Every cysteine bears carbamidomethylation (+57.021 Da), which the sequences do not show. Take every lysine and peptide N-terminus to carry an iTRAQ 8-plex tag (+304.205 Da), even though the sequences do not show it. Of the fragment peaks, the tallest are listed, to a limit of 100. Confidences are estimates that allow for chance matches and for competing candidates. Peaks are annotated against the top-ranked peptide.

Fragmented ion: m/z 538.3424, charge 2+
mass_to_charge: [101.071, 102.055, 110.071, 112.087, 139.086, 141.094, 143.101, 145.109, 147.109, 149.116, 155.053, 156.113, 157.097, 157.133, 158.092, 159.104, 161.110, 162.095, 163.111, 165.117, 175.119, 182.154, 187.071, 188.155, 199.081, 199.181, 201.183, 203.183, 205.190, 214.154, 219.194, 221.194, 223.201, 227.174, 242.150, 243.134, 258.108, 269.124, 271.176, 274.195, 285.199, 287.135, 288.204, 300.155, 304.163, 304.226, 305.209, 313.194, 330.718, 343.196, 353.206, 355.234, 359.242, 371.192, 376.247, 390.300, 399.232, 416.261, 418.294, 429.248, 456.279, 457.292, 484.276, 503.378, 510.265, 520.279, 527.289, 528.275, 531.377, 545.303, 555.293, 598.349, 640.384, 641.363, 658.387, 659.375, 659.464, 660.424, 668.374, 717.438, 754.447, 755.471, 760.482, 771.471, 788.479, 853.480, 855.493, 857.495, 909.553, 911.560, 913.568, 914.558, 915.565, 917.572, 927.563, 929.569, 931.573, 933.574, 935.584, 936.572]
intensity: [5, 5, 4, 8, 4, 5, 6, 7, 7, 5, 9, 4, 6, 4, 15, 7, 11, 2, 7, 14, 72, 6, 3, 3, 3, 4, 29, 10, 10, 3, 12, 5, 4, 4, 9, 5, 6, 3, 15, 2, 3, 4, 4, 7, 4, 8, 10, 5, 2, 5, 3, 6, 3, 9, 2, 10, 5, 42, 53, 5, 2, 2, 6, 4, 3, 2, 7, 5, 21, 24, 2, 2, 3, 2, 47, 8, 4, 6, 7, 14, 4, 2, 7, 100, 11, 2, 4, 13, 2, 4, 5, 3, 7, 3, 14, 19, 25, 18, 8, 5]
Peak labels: y1 at 175.119, y2 at 288.204, y4 at 416.261, y5 at 545.303, y6 at 658.387, b1 at 418.294, b2 at 531.377, b3 at 660.424, b5 at 788.479, y1-17 at 158.092, y2-17 at 271.176, y4-17 at 399.232, y5-18 at 527.289, y5-17 at 528.275, y6-18 at 640.384, y6-17 at 641.363, a1 at 390.300, a2 at 503.378, a5 at 760.482, internal AGL at 242.150, internal EAG at 258.108, internal IEAG at 371.192, E immonium at 102.055, R-17 immonium at 112.087
Candidate sequences:
1) LIEAGLR	0.80
2) other	0.20
Observed mass: 1074.670 Da

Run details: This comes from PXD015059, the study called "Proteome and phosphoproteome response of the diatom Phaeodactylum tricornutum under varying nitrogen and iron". Origin (species): Phaeodactylum tricornutum. Sample details: material: cells. Digestion of the proteins employed trypsin. Source instrument: LTQ Orbitrap Velos.